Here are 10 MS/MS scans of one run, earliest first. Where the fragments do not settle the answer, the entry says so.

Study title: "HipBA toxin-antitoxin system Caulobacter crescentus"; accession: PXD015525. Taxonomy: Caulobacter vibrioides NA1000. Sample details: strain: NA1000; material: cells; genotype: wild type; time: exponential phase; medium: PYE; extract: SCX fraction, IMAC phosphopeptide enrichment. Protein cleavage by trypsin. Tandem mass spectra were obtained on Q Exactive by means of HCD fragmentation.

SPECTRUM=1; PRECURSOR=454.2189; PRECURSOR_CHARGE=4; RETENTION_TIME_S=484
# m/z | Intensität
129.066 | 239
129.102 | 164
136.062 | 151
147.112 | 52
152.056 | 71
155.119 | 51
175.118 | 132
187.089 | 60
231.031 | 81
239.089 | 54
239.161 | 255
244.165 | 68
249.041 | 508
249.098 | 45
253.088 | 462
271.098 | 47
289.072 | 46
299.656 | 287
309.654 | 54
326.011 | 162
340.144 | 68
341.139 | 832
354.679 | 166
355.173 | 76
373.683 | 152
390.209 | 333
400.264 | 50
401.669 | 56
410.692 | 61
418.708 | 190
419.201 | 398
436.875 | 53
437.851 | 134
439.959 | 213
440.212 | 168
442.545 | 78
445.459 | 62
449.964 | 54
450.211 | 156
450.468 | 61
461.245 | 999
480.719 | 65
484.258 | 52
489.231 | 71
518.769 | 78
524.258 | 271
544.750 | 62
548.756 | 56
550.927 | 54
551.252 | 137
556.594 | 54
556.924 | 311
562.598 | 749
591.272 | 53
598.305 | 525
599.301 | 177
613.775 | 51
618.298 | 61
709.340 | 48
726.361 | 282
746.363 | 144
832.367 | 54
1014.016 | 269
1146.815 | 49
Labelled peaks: none
Peptide: unknown

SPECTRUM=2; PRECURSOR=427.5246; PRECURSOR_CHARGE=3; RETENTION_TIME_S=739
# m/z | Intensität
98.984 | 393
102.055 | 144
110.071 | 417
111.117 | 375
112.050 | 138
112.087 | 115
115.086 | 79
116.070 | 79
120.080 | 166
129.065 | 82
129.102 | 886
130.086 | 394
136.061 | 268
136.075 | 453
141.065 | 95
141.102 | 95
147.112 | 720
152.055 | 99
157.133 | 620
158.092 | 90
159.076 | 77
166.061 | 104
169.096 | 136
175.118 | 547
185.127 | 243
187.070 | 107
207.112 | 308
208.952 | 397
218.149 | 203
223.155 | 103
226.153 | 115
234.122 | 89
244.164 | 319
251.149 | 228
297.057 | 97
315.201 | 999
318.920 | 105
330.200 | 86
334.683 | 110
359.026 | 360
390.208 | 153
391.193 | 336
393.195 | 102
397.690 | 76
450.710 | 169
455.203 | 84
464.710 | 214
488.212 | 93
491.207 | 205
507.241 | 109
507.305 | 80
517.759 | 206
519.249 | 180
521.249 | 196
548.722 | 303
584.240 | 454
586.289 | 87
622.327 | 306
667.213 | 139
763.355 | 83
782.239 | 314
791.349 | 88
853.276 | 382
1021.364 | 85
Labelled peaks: none
Peptide: not identified

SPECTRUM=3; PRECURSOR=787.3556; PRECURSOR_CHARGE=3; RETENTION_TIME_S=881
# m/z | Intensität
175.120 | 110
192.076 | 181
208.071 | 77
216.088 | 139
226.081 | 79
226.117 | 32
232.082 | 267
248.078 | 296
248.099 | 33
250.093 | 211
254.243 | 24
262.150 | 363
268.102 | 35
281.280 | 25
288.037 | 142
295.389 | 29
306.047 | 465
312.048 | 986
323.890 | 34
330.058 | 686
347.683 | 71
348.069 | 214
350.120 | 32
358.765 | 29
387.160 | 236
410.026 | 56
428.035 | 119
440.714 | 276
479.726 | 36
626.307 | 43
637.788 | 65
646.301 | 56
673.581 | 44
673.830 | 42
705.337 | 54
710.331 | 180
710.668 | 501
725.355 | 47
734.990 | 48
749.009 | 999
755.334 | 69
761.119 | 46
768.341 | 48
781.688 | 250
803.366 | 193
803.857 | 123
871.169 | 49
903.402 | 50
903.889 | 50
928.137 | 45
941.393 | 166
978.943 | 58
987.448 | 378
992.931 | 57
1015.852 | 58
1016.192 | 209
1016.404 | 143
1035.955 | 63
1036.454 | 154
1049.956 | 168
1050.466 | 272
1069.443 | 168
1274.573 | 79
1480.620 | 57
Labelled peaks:
y1	175.120
y2	262.150
y5(2+)	347.683
b3	387.160
y7(2+)	440.714
y11-NH3(2+)	637.788
y11(2+)	646.301
y12(2+)	710.331
y19(3+)	710.668
y20(3+)	749.009
b7	755.334
y14(2+)	803.366
y16(2+)	903.402
b9	941.393
y18(2+)	987.448
b19(2+)	1049.956
b19(2+) 13C	1050.466
b10	1069.443
y11-NH3	1274.573
b14	1480.620
Peptide: DDRPAAEGEQPQGEGEFRESR [0.90]
Protein match: DUF4167 domain-containing protein (CCNA_00920, A0A0H3C6N5); Taxon: Caulobacter vibrioides

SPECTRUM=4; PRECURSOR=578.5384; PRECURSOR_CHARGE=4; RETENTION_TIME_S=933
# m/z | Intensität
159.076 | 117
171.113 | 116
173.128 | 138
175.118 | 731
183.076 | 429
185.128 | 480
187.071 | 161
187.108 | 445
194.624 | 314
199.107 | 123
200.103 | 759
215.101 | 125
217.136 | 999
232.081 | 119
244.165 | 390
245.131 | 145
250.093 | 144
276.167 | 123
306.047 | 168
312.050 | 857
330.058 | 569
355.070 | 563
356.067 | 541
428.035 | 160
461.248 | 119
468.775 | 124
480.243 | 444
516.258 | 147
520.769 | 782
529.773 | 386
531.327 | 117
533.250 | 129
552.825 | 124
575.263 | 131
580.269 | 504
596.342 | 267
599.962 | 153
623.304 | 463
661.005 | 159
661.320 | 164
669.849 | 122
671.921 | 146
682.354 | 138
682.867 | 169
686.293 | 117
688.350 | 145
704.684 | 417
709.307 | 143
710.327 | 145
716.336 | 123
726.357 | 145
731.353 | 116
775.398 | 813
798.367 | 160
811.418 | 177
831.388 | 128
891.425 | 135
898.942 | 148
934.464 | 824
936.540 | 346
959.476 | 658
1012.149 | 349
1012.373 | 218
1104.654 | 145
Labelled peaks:
b2-NH3	183.076
b2	200.103
y6(3+)	245.131
y8(2+)	480.243
y4	531.327
y16(3+)	623.304
y17(3+)	661.005
y18(3+)	704.684
y13-NH3(2+)	775.398
y15(2+)	898.942
y16(2+)	934.464
y8	959.476
Peptide: AQMIADDQTHKLPESDVERK [0.90]
Protein match: Bifunctional glutamine synthetase adenylyltransferase/adenylyl-removing enzyme (glnE, Q9A4S7); Taxon: Caulobacter vibrioides

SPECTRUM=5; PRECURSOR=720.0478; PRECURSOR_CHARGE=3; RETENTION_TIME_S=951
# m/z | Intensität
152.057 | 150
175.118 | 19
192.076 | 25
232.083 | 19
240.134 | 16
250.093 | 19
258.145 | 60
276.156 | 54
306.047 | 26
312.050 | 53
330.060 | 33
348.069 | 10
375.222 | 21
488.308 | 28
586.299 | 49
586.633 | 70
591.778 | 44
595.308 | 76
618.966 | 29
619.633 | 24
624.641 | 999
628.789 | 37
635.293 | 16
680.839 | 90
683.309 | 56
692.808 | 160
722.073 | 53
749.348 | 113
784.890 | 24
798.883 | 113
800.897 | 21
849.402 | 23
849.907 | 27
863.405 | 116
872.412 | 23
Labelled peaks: none
Peptide: unassigned

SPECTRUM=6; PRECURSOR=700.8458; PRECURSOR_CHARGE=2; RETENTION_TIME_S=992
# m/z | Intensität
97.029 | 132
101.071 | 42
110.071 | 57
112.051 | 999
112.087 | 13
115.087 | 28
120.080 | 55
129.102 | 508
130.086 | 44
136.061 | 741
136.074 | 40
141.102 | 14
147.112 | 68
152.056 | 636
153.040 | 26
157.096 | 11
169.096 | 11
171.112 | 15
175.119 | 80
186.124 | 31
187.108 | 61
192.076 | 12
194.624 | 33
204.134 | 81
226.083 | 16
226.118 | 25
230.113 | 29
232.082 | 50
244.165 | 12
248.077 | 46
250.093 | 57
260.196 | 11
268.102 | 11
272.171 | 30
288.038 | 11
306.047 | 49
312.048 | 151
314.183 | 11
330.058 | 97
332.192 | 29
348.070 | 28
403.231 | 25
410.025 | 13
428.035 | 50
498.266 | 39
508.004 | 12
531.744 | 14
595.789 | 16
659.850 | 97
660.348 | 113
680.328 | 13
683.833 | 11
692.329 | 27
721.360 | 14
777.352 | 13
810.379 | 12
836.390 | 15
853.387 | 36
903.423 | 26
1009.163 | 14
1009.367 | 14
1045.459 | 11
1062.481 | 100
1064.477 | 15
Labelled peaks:
imm Q	101.071
imm F	120.080
y1-H2O	129.102
y1-NH3	130.086
y1	147.112
y2-H2O	186.124
y2-NH3	187.108
y2	204.134
y3-H2O	314.183
y3	332.192
y4	403.231
y10(2+)	531.744
y11(2+)	595.789
b6	680.328
p-NH3(2+)	692.329
y7	721.360
y8	836.390
y10-NH3	1045.459
y10	1062.481
Peptide: [Gln->pyro-Glu]-QVKPEDNGFAQGK [0.90]
Protein match: Phosphomethylpyrimidine synthase (thiC, B8GX84); Taxon: Caulobacter vibrioides

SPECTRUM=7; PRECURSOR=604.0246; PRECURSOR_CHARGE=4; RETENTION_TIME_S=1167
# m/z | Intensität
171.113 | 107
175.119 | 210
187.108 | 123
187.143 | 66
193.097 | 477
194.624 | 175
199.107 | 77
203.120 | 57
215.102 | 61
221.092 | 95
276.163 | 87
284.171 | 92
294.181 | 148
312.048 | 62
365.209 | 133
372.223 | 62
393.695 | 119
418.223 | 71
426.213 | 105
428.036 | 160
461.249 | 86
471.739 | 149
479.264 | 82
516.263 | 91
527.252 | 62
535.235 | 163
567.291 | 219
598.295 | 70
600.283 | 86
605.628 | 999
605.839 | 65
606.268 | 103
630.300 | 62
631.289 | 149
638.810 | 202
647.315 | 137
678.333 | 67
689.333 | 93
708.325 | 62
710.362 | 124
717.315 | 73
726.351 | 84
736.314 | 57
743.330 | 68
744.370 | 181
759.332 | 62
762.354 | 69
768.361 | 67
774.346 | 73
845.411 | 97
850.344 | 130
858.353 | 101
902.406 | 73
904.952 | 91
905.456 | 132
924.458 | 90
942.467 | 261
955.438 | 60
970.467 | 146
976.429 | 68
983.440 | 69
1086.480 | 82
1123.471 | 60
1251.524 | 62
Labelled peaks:
a2	193.097
b2	221.092
y2	284.171
y8(2+)	471.739
y4	516.263
y9-NH3(2+)	527.252
y5	631.289
y6-H2O	726.351
b13(2+)	736.314
y6	744.370
y7	845.411
y8-H2O	924.458
y8	942.467
Peptide: GYM[Oxidation]TTIHSYTGDQPTLDTMHK [0.90]
Protein match: Glyceraldehyde 3-phosphate dehydrogenase (CCNA_03358, A0A0H3CEP3); Taxon: Caulobacter vibrioides

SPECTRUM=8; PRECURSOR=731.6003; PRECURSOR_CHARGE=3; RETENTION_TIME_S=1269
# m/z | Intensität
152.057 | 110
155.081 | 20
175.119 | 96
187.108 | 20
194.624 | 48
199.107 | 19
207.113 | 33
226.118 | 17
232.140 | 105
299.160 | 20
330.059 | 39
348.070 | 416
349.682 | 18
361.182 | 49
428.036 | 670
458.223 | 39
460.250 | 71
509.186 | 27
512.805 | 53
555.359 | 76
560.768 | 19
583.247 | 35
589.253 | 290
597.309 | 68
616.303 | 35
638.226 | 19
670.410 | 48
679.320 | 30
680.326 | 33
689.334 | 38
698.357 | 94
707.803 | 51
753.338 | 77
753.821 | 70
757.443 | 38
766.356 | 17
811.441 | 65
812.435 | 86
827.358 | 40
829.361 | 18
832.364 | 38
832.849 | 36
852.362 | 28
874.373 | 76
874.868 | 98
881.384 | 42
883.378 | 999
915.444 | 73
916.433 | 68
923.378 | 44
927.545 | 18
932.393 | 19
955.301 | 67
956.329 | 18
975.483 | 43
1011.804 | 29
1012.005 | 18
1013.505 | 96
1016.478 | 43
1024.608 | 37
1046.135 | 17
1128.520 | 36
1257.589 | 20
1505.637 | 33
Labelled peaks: none
Peptide: unidentified

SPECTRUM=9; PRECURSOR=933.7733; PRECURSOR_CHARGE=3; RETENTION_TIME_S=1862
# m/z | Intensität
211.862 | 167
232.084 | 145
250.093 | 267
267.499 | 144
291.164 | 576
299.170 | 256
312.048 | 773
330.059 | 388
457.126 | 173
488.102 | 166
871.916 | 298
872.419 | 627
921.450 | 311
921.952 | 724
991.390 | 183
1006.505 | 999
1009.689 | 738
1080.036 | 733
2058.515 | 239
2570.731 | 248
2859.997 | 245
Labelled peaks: none
Peptide: unknown

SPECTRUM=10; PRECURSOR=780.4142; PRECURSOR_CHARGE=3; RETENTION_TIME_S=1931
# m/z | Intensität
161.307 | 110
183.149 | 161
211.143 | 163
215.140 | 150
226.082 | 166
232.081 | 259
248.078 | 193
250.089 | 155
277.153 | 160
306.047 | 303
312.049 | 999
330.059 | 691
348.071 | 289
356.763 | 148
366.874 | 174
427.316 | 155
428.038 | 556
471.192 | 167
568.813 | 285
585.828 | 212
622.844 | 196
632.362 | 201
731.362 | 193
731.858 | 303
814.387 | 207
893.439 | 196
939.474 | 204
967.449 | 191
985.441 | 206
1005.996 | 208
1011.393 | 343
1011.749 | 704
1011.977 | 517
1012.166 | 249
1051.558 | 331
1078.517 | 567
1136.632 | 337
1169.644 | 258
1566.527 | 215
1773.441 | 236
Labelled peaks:
y11-NH3(2+)	622.844
b16-H2O(2+)	939.474
y9	1051.558
b9	1078.517
Peptide: VLRYDGSTWPLLTYDDLALK [0.55] / something else [0.45]